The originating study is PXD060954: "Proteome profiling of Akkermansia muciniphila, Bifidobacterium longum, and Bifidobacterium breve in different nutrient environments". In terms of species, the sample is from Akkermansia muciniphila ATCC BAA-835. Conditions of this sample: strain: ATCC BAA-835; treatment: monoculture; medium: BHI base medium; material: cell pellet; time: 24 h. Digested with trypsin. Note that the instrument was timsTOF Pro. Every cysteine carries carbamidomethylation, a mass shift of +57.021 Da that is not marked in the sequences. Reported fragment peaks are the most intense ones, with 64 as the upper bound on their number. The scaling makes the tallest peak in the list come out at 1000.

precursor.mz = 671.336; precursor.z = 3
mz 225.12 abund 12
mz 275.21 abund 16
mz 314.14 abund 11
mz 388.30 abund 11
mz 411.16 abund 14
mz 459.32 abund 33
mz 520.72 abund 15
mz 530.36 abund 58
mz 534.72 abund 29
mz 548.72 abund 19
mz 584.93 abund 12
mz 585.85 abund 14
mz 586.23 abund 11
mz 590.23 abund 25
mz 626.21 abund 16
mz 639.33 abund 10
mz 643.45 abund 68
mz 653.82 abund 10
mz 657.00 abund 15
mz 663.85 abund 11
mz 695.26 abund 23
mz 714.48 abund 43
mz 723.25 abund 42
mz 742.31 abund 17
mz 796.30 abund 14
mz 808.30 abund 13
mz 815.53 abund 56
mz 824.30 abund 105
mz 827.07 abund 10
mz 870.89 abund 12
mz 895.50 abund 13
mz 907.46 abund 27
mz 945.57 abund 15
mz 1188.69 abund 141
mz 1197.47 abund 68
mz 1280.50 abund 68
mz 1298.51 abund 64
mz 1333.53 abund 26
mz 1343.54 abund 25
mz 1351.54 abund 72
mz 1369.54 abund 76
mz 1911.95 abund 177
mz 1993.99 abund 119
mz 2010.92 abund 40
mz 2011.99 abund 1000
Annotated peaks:
ion	m/z
y2 +KK	275.21
y3 +I	388.30
y4 +A	459.32
y5 +A	530.36
y6 +I	643.45
y7 +A	714.48
y8 +T	815.53
y11 +PFE	1188.69
y16²⁺	907.46
b3 +TPD	314.14
b6 +EDH	695.26
b7 +E	824.30
b9²⁺ +PF	534.72
b10 +E	1197.47
b11 +T	1298.51
b12 +A	1369.54
y11-H2O²⁺	585.85
b10-H2O²⁺	590.23
b11-H2O	1280.50
b12-H2O	1351.54
a7	796.30
p	2011.99
Candidate peptides:
* TPDEDHEPFETAIAAIKK (prob. 99%)
Mods: none | Molecular formula: C89H138N22O31 | Share of listed intensity explained: 76% | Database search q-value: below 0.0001 | Protein: Pyruvate, phosphate dikinase (Amuc_1974, B2UNS1) | Protein positions: 166-183 | Precursor neutral mass: 2010.986 Da | Order taken from the database: T1-P2, E4-H6, P8-F9